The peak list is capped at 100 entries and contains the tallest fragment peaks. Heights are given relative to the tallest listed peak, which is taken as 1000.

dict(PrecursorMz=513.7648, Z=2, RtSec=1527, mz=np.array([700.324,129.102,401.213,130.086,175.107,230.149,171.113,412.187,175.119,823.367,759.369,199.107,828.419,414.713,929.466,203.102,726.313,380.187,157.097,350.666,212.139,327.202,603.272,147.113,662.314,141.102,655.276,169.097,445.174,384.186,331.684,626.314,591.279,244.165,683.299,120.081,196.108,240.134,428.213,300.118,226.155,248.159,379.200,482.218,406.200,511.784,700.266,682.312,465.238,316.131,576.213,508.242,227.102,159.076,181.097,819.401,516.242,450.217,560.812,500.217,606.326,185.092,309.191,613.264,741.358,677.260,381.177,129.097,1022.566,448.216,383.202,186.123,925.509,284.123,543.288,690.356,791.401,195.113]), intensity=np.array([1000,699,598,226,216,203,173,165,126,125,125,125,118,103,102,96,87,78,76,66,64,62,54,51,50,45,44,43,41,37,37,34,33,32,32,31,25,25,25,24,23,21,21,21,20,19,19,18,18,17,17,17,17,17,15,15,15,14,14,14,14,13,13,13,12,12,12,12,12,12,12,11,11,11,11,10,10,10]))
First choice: PTKPSDPER
Confidence: 99%
Modified residues: none; Molecular formula: C43H71N13O16; Theoretical neutral mass: 1025.5142 Da; Precursor error: +0.9 ppm; Matched intensity: 54%; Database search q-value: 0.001; Peptide ends: one end was not made by the enzyme
Peak annotations: 157.097 internal PS-CO; 171.113 a2; 175.119 y1; 181.097 b2-H2O; 185.092 internal PS; 199.107 b2; 212.139 internal TK-H2O; 226.155 internal KP; 227.102 internal PE; 230.149 internal TK; 300.118 internal PSD; 309.191 b3-H2O; 327.202 b3; 350.666 y6²⁺; 383.202 y3-H2O; 384.186 y3-NH3; 401.213 y3; 406.200 y7-NH3²⁺; 414.713 y7²⁺; 428.213 internal KPSD; 465.238 y8²⁺; 516.242 y4; 603.272 y5; 626.314 b6; 682.312 y6-H2O; 683.299 y6-NH3; 700.324 y6; 828.419 y7; 929.466 y8

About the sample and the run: Species: Marchantia polymorpha. Proteolysis: trypsin. The fragmentation method was HCD, and the measurements were made on Orbitrap Exploris 480.